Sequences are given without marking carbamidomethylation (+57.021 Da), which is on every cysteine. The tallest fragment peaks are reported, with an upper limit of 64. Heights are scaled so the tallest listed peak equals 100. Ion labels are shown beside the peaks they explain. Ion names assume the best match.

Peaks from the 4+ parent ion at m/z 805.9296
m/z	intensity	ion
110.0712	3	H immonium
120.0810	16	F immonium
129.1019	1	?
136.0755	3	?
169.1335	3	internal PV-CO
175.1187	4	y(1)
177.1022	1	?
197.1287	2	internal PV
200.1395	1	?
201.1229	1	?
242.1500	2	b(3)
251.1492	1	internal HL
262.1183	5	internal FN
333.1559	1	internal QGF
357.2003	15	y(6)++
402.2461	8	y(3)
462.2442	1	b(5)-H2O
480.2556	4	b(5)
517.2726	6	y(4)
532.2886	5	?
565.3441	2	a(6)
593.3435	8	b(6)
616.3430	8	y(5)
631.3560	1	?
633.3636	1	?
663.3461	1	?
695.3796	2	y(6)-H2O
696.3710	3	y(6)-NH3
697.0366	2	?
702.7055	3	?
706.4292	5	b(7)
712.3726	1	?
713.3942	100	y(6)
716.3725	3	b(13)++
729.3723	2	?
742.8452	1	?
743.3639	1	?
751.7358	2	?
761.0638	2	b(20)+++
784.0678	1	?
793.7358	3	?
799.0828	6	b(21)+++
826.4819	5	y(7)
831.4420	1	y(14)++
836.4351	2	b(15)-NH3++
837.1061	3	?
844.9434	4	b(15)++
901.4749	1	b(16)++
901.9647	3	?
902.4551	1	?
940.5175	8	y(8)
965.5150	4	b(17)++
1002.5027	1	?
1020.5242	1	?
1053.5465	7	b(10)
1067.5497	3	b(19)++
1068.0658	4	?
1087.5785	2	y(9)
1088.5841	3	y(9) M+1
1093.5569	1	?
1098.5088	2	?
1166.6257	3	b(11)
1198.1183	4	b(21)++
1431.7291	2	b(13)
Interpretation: AGLTHLITMDLHQKEIQGFFNIPVDNLR
Confidence: 0.99
Cleavages seen: 19 of 27
Observed mass: 3219.689 Da

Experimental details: This one is from Homo sapiens. The proteins underwent trypsin digestion. Fragmentation used: HCD.